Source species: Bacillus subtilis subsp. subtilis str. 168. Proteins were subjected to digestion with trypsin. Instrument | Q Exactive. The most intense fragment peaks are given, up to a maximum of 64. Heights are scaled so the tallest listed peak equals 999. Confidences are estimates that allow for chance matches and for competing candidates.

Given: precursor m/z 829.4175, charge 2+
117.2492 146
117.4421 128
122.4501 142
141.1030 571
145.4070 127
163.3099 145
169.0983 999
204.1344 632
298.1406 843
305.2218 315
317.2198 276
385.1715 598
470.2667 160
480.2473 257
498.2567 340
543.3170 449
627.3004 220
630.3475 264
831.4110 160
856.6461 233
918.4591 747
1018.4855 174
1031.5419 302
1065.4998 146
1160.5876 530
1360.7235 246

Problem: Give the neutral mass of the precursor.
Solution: M = (m/z − 1.00728) × 2 = 1656.820 Da.

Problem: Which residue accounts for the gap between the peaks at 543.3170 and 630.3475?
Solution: The match is serine (S): gap 87.0305, residue mass 87.0320.

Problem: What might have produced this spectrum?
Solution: PAESIEISSNSPEIGK [0.99]

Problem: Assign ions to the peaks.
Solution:
a2+: 141.1030
b2+: 169.0983
y2+: 204.1344
b3+: 298.1406
y3+: 317.2198
b4+: 385.1715
b5-H2O+: 480.2473
b5+: 498.2567
y5+: 543.3170
b6+: 627.3004
y6+: 630.3475
y8+: 831.4110
y9+: 918.4591
y10+: 1031.5419
y11+: 1160.5876